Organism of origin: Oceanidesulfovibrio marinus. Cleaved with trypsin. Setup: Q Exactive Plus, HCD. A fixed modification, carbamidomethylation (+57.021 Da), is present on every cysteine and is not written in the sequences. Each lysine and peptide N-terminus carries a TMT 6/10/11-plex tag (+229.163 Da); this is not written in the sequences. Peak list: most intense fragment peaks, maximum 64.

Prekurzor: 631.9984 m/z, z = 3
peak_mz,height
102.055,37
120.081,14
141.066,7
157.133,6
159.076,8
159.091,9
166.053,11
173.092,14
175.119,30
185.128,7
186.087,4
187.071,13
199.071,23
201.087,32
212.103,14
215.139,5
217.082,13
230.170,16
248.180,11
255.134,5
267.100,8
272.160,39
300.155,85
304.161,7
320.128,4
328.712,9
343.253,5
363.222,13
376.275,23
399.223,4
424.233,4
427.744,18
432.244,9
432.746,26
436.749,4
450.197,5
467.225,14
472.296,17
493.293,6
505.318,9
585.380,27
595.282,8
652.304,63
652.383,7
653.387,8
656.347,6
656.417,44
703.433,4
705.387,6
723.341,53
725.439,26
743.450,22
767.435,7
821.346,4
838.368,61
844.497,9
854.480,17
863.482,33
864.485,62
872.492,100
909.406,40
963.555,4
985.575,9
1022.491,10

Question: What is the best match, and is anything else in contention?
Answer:
1. LELASELADAGQYER	confident, 99%

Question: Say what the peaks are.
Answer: {"872.492": "b6", "300.155": "int. LAD", "652.304": "y5", "838.368": "y7", "723.341": "y6", "656.417": "b4", "909.406": "y8", "272.160": "int. LAS", "102.055": "immonium E", "175.119": "y1", "585.380": "b3", "725.439": "b5-H2O", "199.071": "int. SE-H2O", "743.450": "b5", "854.480": "b6-H2O", "472.296": "b2", "230.170": "tag ion", "467.225": "y3", "187.071": "int. AD", "217.082": "int. SE", "1022.491": "y9", "985.575": "b7", "844.497": "a6", "159.076": "int. AS", "595.282": "y4", "185.128": "int. LA", "304.161": "y2", "141.066": "int. AS-H2O", "157.133": "int. LA-CO", "450.197": "y3-NH3", "343.253": "b1", "186.087": "int. GQ", "821.346": "y7-NH3"}

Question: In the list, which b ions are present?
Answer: b1, b2, b3, b4, b5, b6 and b7.

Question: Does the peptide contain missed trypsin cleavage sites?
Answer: The peptide contains none.

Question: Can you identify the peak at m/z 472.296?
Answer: m/z 472.296 = b2; the first 2 residues (LE), charge 1+.